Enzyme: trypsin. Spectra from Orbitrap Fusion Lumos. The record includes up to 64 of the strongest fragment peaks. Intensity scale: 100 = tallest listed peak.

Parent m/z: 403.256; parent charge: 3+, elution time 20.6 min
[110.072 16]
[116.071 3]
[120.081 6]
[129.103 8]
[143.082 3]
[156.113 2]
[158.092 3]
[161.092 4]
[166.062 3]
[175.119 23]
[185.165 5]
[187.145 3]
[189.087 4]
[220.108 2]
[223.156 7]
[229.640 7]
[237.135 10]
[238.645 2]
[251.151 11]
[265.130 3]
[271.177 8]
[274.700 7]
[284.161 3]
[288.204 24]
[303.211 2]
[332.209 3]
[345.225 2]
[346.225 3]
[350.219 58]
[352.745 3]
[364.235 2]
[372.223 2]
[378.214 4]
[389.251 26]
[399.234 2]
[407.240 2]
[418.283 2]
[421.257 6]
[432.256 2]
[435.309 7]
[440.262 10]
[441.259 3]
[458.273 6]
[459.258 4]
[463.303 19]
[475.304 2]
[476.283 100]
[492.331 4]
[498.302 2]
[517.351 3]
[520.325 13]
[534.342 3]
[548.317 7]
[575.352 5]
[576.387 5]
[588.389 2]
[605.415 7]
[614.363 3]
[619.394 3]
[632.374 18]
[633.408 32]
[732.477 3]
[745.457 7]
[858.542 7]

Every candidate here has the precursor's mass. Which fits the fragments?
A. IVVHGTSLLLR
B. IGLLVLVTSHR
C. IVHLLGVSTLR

The answer is IVHLLGVSTLR, option C.

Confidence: very strong
Peak identities:
110.072  imm(H)
158.092  y1-NH3+
161.092  internal-ST-CO
175.119  y1+
185.165  a2+
189.087  internal-ST
223.156  internal-HL-CO
229.640  y4-H2O++
237.135  internal-VH
238.645  y4++
251.151  internal-HL
271.177  y2-NH3+
288.204  y2+
332.209  b3-H2O+
350.219  b3+
364.235  internal-HLL
372.223  y3-NH3+
389.251  y3+
421.257  y8-NH3++
435.309  a4+
458.273  y4-H2O+
459.258  y4-NH3+
463.303  b4+
476.283  y4+
498.302  y9++
575.352  y5+
576.387  b5+
605.415  a6+
614.363  y6-H2O+
632.374  y6+
633.408  b6+
732.477  b7+
745.457  y7+
858.542  y8+